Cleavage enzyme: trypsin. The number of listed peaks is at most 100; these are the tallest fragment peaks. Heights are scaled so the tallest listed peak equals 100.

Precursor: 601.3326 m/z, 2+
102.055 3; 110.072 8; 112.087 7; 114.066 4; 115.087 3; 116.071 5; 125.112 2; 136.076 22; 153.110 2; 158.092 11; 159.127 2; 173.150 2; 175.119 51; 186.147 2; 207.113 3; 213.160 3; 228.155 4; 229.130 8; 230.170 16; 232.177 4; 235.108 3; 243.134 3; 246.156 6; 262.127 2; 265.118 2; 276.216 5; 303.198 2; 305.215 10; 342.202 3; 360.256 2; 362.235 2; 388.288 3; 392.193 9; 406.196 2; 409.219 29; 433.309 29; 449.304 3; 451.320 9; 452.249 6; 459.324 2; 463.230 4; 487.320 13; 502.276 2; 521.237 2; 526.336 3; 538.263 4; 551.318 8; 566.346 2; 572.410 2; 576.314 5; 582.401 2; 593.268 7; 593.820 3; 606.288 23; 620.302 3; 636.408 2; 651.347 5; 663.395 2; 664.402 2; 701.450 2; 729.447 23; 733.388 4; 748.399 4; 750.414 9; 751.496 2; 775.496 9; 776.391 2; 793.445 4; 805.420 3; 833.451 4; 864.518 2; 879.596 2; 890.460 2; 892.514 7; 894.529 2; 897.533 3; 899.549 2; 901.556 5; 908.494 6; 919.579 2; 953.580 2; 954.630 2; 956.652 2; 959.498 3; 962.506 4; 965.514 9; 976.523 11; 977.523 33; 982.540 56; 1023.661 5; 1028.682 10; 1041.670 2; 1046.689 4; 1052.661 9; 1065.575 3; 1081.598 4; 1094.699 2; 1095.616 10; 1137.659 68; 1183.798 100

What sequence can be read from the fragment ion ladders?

The precursor at m/z 601.3326, charge 2+, has a neutral mass of 1200.651 Da.

y ions, from the C-terminus, starting at water plus a proton (19.018):
y1 175.119: +156.101 = R
y2 246.156: +71.037 = A
y3 409.219: +163.063 = Y
y4 538.263: +129.044 = E
y5 651.347: +113.084 = L/I
y6 750.414: +99.067 = V
What remains between the final y ion and the whole peptide (MH+)? 451.24 = M(+15.99) with the terminal +304.21

The b ladder begins at 1.007 (a proton) and is read from the N-terminus:
b1 452.249: +451.242 = M(+15.99) with the terminal +304.21
b2 551.318: +99.069 = V
b3 664.402: +113.084 = L/I
b4 793.445: +129.043 = E
From the end of the b ladder to the whole peptide (MH+, less water): 390.20 = a stretch that the mass alone does not identify

The assignment is (+304.21)-M(+15.99)VIEYAR, and calculation gives its mass as 1200.650 Da. Note that the steps do not separate L from I.

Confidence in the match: very strong
Fragment matches: 175.119 is y(1) +R, 246.156 is y(2) +A, 409.219 is y(3) +Y, 538.263 is y(4) +E, 651.347 is y(5) +I, 750.414 is y(6) +V, 452.249 is b(1) +(+304.21)-M(+15.99), 551.318 is b(2) +V, 664.402 is b(3) +I, 793.445 is b(4) +E, 158.092 is y(1)-NH3, 229.130 is y(2)-NH3, 392.193 is y(3)-NH3, 521.237 is y(4)-NH3, 733.388 is y(6)-NH3, 487.320 is b(2)-CH4SO, 729.447 is b(4)-CH4SO, 892.514 is b(5)-CH4SO, 636.408 is a(3), 342.202 is int VIE, 406.196 is int IEY, 102.055 is immonium E, 112.087 is immonium R-NH3, 136.076 is immonium Y, 305.215 is intact tag